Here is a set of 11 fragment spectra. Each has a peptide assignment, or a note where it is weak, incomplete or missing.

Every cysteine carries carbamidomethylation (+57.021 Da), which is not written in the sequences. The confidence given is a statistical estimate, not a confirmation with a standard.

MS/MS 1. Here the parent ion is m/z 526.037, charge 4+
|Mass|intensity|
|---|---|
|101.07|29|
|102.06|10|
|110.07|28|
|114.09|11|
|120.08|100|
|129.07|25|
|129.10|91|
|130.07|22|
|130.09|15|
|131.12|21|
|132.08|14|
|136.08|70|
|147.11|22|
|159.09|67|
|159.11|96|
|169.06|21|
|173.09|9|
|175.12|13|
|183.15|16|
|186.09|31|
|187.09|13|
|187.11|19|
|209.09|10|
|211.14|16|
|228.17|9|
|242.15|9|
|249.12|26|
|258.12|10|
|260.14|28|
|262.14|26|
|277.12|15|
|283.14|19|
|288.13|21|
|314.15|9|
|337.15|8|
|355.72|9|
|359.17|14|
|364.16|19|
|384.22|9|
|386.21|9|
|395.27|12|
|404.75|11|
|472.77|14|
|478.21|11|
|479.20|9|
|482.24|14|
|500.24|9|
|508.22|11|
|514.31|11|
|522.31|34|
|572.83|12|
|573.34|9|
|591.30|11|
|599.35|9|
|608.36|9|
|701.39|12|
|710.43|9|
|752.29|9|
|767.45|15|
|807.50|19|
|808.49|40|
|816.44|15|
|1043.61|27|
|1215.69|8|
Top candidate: GQQSVVTWATPKLSEDKVK (0.90)
Bonds covered: 8 of 18; Protein: Receptor-like cytoplasmic kinase 1 (CARK1, Q9LUT0); Location: 283-301; Order not fixed by the main ion series: G1-Q2, S4-V5, V6-T7, P11-V18
Annotated peaks: 101.07 imm(Q), 102.06 imm(E), 129.10 y1-H2O, 130.09 y1-NH3, 147.11 y1, 159.09 imm(W), 169.06 b2-NH3, 186.09 b2, 228.17 y2-H2O, 314.15 b3, 359.17 internal TWA, 482.24 b5-H2O, 500.24 b5, 522.31 y9²⁺, 572.83 y10²⁺, 599.35 y11-H2O²⁺, 608.36 y11²⁺, 701.39 y12²⁺, 1043.61 y9, 1215.69 y11

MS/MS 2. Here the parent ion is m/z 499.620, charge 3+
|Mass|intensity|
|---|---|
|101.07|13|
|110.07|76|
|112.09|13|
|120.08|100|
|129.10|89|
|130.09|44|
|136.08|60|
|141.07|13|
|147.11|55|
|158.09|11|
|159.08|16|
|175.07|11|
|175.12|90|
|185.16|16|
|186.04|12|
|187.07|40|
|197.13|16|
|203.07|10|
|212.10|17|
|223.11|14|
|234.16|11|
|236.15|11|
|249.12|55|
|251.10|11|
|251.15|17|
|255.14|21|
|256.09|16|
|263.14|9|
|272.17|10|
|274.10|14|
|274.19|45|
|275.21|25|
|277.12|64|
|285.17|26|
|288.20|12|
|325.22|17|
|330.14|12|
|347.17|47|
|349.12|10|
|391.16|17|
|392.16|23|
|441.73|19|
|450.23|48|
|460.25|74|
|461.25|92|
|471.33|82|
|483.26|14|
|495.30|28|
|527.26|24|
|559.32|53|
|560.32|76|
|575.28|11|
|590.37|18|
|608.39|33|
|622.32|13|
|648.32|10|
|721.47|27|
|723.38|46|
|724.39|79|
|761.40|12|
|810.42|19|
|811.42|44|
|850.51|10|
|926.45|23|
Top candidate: RQPLLQIDEEKK (0.90)
Bonds covered: 7 of 11; Order not fixed by the main ion series: R1-Q2, P3-L4, D8-E10
Annotated peaks: 101.07 imm(Q), 112.09 imm(R-NH3), 129.10 y1-H2O, 130.09 y1-NH3, 147.11 y1, 275.21 y2, 285.17 b2, 495.30 b4, 590.37 b5-H2O, 608.39 b5, 648.32 y5, 761.40 y6

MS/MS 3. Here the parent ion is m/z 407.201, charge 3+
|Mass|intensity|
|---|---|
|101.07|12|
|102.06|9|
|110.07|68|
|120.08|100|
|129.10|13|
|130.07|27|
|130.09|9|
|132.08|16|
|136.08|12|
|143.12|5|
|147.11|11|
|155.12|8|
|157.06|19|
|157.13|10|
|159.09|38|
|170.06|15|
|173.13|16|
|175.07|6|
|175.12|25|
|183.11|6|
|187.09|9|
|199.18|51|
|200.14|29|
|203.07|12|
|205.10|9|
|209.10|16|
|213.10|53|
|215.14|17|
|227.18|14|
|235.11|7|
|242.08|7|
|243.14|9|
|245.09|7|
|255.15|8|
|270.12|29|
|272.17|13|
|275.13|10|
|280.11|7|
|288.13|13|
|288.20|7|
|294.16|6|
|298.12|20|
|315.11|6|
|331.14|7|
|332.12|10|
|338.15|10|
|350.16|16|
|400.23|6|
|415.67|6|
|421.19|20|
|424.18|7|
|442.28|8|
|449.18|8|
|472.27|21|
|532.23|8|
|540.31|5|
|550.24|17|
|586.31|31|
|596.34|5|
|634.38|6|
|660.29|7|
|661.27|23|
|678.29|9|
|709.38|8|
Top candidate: LLEWQEAHHG (0.99)
Bonds covered: 6 of 9; Order not fixed by the main ion series: E3-W4, H9-G10
Annotated peaks: 101.07 imm(Q), 102.06 imm(E), 110.07 imm(H), 159.09 imm(W), 199.18 a2, 213.10 y2, 227.18 b2, 331.14 y6-NH3²⁺, 338.15 internal EAH, 350.16 y3, 421.19 y4, 424.18 y7-NH3²⁺, 532.23 y5-H2O, 550.24 y5, 660.29 y6-H2O, 661.27 y6-NH3, 678.29 y6

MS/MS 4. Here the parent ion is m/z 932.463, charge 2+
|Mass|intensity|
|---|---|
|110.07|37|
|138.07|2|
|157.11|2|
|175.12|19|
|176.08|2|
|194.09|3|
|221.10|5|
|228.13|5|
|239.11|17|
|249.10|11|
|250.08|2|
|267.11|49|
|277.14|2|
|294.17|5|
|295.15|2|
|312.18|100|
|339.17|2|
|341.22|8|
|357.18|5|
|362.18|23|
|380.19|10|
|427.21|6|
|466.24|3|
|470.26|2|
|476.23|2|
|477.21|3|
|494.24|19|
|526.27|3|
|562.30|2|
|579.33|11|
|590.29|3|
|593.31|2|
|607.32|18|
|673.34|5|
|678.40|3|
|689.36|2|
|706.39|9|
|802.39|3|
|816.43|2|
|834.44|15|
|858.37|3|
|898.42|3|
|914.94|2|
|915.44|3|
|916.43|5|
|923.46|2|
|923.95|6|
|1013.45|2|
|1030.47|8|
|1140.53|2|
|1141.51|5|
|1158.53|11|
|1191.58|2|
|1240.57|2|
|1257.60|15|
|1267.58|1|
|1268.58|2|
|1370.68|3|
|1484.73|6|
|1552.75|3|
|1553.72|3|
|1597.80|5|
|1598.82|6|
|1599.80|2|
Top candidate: HELNIVQNNEFVDHR (0.99)
Bonds covered: 13 of 14; Order not fixed by the main ion series: H1-E2
Annotated peaks: 110.07 imm(H), 157.11 y1-H2O, 175.12 y1, 228.13 internal LN, 239.11 a2, 249.10 b2-H2O, 267.11 b2, 294.17 y2-H2O, 295.15 y2-NH3, 312.18 y2, 339.17 internal ELN-H2O, 341.22 internal LNI, 357.18 internal ELN, 362.18 b3-H2O, 380.19 b3, 427.21 y3, 466.24 a4, 470.26 internal ELNI, 476.23 b4-H2O, 477.21 b4-NH3, 494.24 b4, 526.27 y4, 579.33 a5, 590.29 b5-NH3, 607.32 b5, 673.34 y5, 689.36 b6-NH3, 706.39 b6, 802.39 y6, 816.43 b7-H2O, 834.44 b7, 898.42 y7-H2O, 916.43 y7, 923.46 precursor-H2O²⁺, 923.95 precursor-NH3²⁺, 1030.47 y8, 1140.53 y9-H2O, 1141.51 y9-NH3, 1158.53 y9, 1191.58 b10, 1240.57 y10-NH3, 1257.60 y10, 1370.68 y11, 1484.73 y12, 1552.75 b13, 1597.80 y13

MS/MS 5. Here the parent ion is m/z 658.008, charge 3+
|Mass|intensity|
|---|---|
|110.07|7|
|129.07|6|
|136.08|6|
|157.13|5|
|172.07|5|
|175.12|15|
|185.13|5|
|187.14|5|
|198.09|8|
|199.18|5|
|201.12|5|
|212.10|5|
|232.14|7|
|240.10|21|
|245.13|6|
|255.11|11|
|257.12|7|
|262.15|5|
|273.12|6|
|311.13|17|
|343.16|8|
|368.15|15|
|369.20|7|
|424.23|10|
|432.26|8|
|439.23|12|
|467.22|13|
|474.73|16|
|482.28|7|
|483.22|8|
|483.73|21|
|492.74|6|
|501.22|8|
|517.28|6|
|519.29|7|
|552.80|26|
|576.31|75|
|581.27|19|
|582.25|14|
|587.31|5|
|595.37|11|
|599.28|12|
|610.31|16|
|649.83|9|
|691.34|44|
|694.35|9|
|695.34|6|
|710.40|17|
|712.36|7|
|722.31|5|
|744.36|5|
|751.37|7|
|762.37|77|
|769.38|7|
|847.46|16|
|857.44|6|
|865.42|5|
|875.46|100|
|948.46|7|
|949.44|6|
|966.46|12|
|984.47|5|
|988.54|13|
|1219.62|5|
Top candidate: QQAGVDIGNTIIADGSGLSR (0.70) / QQAGVDLGNTIIADGSGLSR (0.30)
Annotated peaks, taking the likeliest candidate: 129.07 internal AG, 157.13 internal IA-CO, 172.07 internal GN, 175.12 y1, 185.13 internal IA, 201.12 internal LS, 240.10 b2-NH3, 245.13 y2-NH3, 255.11 internal GNT-H2O, 257.12 b2, 262.15 y2, 273.12 internal GNT, 311.13 b3-NH3, 343.16 internal AGVD, 368.15 b4-NH3, 432.26 y4, 467.22 b5-NH3, 519.29 y5, 576.31 y6, 581.27 b6-H2O, 582.25 b6-NH3, 599.28 b6, 691.34 y7, 694.35 b7-H2O, 695.34 b7-NH3, 712.36 b7, 744.36 y8-H2O, 751.37 b8-H2O, 762.37 y8, 769.38 b8, 857.44 y9-H2O, 865.42 b9-H2O, 875.46 y9, 966.46 b10-H2O, 984.47 b10, 988.54 y10

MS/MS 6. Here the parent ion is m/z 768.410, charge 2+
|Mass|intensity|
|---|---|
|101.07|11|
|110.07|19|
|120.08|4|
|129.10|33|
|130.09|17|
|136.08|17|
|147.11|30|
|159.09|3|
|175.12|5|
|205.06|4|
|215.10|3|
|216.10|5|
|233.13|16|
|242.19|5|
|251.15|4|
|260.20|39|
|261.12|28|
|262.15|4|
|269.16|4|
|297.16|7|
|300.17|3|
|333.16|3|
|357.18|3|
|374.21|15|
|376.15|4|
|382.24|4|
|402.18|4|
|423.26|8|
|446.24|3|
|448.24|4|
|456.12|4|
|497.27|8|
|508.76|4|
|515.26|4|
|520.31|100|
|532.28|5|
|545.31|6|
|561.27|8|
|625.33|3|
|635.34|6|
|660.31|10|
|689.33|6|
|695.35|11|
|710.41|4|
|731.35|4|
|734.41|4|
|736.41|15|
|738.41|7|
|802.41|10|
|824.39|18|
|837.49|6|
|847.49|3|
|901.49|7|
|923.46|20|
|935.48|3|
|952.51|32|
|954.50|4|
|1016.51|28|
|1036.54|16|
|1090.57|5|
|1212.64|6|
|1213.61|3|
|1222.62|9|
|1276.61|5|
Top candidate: KGM[Oxidation]LDQIVDPYLK (0.99)
Bonds covered: 10 of 12; Order not fixed by the main ion series: K1-M3
Annotated peaks: 101.07 imm(Q), 129.10 y1-H2O, 130.09 y1-NH3, 136.08 imm(Y), 147.11 y1, 205.06 internal GM[Oxidation], 215.10 internal VD, 233.13 internal PY-CO, 242.19 y2-H2O, 260.20 y2, 261.12 internal PY, 269.16 b3-CH4SO, 333.16 b3, 357.18 internal LDQ, 374.21 internal PYL, 376.15 internal M[Oxidation]LD, 382.24 b4-CH4SO, 423.26 y3, 446.24 b4, 497.27 b5-CH4SO, 508.76 b9²⁺, 520.31 y4, 561.27 b5, 625.33 b6-CH4SO, 635.34 y5, 689.33 b6, 734.41 y6, 736.41 precursor-CH4SO²⁺, 738.41 b7-CH4SO, 802.41 b7, 847.49 y7, 901.49 b8, 952.51 b9-CH4SO, 1016.51 b9, 1090.57 y9

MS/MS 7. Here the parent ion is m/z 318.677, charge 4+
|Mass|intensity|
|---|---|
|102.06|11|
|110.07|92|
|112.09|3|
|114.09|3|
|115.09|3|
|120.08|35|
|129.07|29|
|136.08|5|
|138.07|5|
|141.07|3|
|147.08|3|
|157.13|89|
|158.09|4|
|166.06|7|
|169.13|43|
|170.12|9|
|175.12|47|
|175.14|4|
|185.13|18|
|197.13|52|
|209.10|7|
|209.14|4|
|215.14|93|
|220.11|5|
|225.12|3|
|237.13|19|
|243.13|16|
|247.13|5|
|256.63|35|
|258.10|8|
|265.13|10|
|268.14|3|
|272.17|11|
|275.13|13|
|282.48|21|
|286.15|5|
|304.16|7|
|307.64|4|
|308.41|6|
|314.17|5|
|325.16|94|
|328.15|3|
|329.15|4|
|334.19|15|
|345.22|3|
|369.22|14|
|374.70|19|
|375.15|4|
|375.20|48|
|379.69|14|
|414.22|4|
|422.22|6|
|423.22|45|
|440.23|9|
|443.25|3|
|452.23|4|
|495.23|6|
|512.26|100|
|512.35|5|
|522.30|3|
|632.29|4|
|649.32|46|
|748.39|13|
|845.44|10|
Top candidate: AIEIPVHHAER (0.99)
Bonds covered: 9 of 10; Order not fixed by the main ion series: A1-I2
Annotated peaks: 102.06 imm(E), 110.07 imm(H), 112.09 imm(R-NH3), 157.13 a2, 158.09 y1-NH3, 169.13 internal PV-CO, 175.12 y1, 185.13 b2, 197.13 internal PV, 209.10 internal HA, 209.14 internal VH-CO, 215.14 internal IE-CO, 225.12 internal IE-H2O, 237.13 internal VH, 243.13 internal IE, 256.63 y4²⁺, 275.13 internal HH, 282.48 y7³⁺, 286.15 y2-H2O, 304.16 y2, 314.17 b3, 325.16 y5²⁺, 334.19 internal PVH, 374.70 y6²⁺, 375.20 y3, 414.22 y7-H2O²⁺, 423.22 y7²⁺, 495.23 y4-NH3, 512.26 y4, 632.29 y5-NH3, 649.32 y5, 748.39 y6, 845.44 y7

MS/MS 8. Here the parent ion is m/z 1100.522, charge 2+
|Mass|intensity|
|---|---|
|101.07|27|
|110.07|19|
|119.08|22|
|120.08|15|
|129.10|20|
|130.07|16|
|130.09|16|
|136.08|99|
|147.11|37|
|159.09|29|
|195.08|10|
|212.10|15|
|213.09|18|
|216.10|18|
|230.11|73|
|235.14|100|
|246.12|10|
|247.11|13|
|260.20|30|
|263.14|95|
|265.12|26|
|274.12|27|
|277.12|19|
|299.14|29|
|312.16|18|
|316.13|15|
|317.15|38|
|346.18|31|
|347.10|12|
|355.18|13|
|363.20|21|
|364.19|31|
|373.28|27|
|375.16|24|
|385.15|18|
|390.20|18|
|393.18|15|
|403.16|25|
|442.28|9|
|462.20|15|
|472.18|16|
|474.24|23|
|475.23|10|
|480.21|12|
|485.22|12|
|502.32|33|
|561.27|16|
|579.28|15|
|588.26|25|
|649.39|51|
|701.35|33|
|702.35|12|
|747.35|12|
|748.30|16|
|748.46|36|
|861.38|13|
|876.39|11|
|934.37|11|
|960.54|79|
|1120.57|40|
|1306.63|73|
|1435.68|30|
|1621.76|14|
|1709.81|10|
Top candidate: VYTQSWEGECPDVFELIK (0.99)
Bonds covered: 13 of 17; Order not fixed by the main ion series: V1-Y2, Q4-S5, G8-E9, P11-D12
Annotated peaks: 101.07 imm(Q), 120.08 imm(F), 129.10 y1-H2O, 130.09 y1-NH3, 136.08 imm(Y), 147.11 y1, 159.09 imm(W), 212.10 internal TQ-H2O, 213.09 internal PD, 216.10 internal QS, 230.11 internal TQ, 235.14 a2, 246.12 internal SW-CO, 247.11 internal YT-H2O, 260.20 y2, 263.14 b2, 265.12 internal YT, 274.12 internal SW, 277.12 internal FE, 299.14 internal TQS-H2O, 312.16 internal PDV, 316.13 internal WE, 317.15 internal TQS, 346.18 b3-H2O, 347.10 internal GEC, 364.19 b3, 373.28 y3, 375.16 internal YTQ-H2O, 385.15 internal SWE-H2O, 390.20 internal FEL, 393.18 internal YTQ, 403.16 internal SWE, 472.18 internal CPDV, 474.24 b4-H2O, 480.21 internal YTQS, 502.32 y4, 561.27 b5-H2O, 579.28 b5, 588.26 internal PDVFE, 649.39 y5, 701.35 internal PDVFEL, 747.35 b6-H2O, 748.46 y6, 876.39 b7-H2O, 960.54 y8, 1120.57 y9, 1306.63 y11, 1435.68 y12, 1621.76 y13

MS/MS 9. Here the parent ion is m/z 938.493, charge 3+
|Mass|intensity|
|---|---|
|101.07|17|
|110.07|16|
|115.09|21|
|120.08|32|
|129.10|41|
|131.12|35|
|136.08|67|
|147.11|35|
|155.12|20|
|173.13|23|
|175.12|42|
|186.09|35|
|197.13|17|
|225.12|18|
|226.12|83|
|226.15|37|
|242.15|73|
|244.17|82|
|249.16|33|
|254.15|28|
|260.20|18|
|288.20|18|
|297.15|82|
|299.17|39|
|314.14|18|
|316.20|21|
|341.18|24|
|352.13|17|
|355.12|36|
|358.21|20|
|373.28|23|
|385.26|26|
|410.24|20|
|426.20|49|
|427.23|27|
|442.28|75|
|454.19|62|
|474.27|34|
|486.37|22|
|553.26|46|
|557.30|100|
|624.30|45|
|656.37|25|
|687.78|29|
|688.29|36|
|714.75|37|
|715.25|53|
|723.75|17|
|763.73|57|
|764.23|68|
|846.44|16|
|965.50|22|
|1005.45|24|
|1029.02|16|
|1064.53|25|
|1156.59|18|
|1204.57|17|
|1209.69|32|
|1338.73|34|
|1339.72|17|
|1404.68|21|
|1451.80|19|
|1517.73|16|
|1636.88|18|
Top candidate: YIPQAIAQGVAAIIAEAKDEATDGEIR (0.90)
Bonds covered: 11 of 26; Order not fixed by the main ion series: Y1-I2, P3-Q4, A5-I6, Q8-I13, A15-E16, A17-K18, D19-D23, G24-E25
Annotated peaks: 101.07 imm(Q), 136.08 imm(Y), 175.12 y1, 249.16 a2, 288.20 y2, 474.27 y4, 846.44 y25³⁺, 1005.45 y9, 1029.02 y20²⁺, 1064.53 y21²⁺, 1156.59 y23²⁺, 1204.57 y11, 1404.68 y13, 1517.73 y14

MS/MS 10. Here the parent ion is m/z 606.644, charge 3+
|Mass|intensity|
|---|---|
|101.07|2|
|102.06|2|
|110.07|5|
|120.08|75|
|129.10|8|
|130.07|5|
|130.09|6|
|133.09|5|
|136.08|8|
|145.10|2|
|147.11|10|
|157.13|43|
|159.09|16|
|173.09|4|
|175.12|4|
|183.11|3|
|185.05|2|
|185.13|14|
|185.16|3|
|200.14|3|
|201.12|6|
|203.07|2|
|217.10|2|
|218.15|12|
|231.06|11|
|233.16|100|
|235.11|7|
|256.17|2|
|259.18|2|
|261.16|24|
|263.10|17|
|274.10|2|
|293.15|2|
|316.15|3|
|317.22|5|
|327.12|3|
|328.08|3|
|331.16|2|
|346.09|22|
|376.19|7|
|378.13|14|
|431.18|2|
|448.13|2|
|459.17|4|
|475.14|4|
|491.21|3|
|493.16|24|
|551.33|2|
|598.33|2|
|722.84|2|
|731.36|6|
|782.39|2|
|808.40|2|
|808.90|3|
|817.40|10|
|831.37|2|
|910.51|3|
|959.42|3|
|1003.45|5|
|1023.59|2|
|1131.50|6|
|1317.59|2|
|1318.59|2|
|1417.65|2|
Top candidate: AIATPDRAEFDQWVAK (0.90)
Bonds covered: 6 of 15; Order not fixed by the main ion series: A1-I2, P5-W13
Annotated peaks: 101.07 imm(Q), 102.06 imm(E), 120.08 imm(F), 129.10 y1-H2O, 130.09 y1-NH3, 147.11 y1, 157.13 a2, 159.09 imm(W), 185.13 b2, 200.14 y2-H2O, 201.12 y2-NH3, 218.15 y2, 256.17 b3, 317.22 y3, 722.84 y12-NH3²⁺, 731.36 y12²⁺, 808.40 y14-H2O²⁺, 808.90 y14-NH3²⁺, 817.40 y14²⁺

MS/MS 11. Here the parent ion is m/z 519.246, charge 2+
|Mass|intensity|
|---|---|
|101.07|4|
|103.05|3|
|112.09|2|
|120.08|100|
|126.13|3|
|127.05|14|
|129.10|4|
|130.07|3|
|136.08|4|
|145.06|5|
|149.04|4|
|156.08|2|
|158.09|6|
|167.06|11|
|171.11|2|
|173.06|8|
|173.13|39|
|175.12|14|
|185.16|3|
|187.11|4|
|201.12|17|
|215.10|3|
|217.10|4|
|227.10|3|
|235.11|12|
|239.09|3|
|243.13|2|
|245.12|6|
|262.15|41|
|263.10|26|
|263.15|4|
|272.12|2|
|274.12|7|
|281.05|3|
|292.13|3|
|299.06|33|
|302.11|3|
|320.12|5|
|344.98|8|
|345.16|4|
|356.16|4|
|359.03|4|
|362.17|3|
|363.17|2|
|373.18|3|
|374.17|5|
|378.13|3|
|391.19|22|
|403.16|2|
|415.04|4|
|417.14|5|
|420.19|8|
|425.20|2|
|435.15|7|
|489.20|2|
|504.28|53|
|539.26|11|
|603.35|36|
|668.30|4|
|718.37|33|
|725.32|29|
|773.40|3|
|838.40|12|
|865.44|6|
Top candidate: GDFDVIESR (0.99)
Bonds covered: 7 of 8; Order not fixed by the main ion series: G1-D2
Annotated peaks: 112.09 imm(R-NH3), 120.08 imm(F), 145.06 a2, 158.09 y1-NH3, 173.06 b2, 175.12 y1, 187.11 internal DV-CO, 215.10 internal DV, 235.11 internal DF-CO, 243.13 internal IE, 245.12 y2-NH3, 262.15 y2, 263.10 internal DF, 292.13 a3, 302.11 b3-H2O, 320.12 b3, 362.17 internal FDV, 373.18 y3-H2O, 374.17 y3-NH3, 378.13 internal DFD, 391.19 y3, 417.14 b4-H2O, 435.15 b4, 504.28 y4, 603.35 y5, 718.37 y6, 865.44 y7

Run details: Digestion: trypsin. The fragmentation method was HCD, and the measurements were made on Q Exactive HF.